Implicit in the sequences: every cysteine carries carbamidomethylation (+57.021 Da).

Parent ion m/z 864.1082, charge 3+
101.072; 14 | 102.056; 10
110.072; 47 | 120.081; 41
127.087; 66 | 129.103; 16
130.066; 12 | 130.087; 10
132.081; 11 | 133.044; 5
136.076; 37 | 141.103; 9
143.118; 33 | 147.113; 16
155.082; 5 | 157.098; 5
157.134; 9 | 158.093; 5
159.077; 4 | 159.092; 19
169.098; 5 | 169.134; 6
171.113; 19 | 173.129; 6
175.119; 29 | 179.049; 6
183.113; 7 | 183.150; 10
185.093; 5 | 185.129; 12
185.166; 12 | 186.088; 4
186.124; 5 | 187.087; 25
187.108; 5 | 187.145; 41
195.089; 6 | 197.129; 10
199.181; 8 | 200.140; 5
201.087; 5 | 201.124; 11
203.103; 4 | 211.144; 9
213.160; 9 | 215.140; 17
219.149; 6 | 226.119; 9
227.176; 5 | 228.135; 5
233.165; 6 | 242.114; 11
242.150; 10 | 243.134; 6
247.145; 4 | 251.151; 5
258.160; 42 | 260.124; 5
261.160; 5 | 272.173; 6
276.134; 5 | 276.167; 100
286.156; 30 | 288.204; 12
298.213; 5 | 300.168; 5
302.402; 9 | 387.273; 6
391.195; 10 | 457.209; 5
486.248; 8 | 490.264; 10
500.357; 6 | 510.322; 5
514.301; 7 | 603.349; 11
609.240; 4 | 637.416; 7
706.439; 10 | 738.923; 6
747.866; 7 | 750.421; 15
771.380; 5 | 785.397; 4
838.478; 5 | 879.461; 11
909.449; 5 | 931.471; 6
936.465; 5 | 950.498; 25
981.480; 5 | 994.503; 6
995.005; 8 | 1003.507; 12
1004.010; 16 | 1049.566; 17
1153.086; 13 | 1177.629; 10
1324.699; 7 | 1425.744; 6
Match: VWGK(gg)GLSEGHTFQVAEFIVDTR
Conf.: 99%
Elemental formula: C117H176N32O35; Calculated monoisotopic mass: 2589.2976 Da; Bonds covered: 15 of 21; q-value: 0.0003; Species: Homo sapiens; Precursor neutral mass: 2589.303 Da
Ions assigned:
m/z 101.072: imm. Q
m/z 102.056: imm. E
m/z 110.072: imm. H
m/z 120.081: imm. F
m/z 158.093: y1-NH3
m/z 159.092: imm. W
m/z 175.119: y1
m/z 258.160: a2
m/z 276.167: y2
m/z 286.156: b2
m/z 391.195: y3
m/z 486.248: b8²⁺
m/z 490.264: y4
m/z 603.349: y5
m/z 750.421: y6
m/z 771.380: b13²⁺
m/z 879.461: y7
m/z 909.449: y16-H2O²⁺
m/z 950.498: y8
m/z 1003.507: y18²⁺
m/z 1004.010: y18²⁺+i
m/z 1049.566: y9
m/z 1153.086: y20²⁺
m/z 1177.629: y10
m/z 1324.699: y11
m/z 1425.744: y12

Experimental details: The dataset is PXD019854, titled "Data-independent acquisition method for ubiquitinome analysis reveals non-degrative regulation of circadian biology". Sample: Homo sapiens. Digested with trypsin. Fragmentation: HCD; instrument: Q Exactive.